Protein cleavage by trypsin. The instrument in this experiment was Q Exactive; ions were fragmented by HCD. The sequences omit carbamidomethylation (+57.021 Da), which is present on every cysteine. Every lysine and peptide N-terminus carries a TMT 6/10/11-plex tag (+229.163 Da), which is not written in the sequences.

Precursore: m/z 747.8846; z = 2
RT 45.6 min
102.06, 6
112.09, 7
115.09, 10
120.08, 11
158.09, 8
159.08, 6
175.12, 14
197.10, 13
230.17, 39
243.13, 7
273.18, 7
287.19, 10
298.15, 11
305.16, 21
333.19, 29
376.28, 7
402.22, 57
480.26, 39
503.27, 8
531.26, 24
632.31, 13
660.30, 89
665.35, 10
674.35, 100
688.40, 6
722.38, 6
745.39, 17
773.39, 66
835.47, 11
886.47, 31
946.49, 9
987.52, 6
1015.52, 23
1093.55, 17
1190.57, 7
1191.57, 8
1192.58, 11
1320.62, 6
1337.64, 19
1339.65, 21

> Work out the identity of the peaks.
102.06 is immonium E | 112.09 is immonium R-NH3 | 120.08 is immonium F | 159.08 is int. TG | 230.17 is intact tag | 243.13 is int. EI | 287.19 is b1 | 305.16 is y2-NH3 | 402.22 is b2 | 480.26 is y4 | 503.27 is a3 | 531.26 is b3 | 632.31 is a4 | 660.30 is b4 | 665.35 is b10++ | 722.38 is y6 | 745.39 is a5 | 773.39 is b5 | 835.47 is y7 | 886.47 is b6 | 987.52 is a7 | 1015.52 is b7 | 1093.55 is y9 | 1190.57 is y10-H2O | 1191.57 is y10-H2O iso1 | 1192.58 is y10-H2O iso2

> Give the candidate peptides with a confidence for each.
1. GDEEIIETGRF | 99%

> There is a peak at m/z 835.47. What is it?
m/z 835.47: y7, the last 7 residues (IIETGRF), charge 1+.

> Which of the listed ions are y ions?
y4, y6, y7 and y9.

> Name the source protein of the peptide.
Titin (Ttn, A2ASS6), residues 14287 to 14297.

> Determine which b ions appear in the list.
b1, b2, b3, b4, b5, b6, b7 and b10.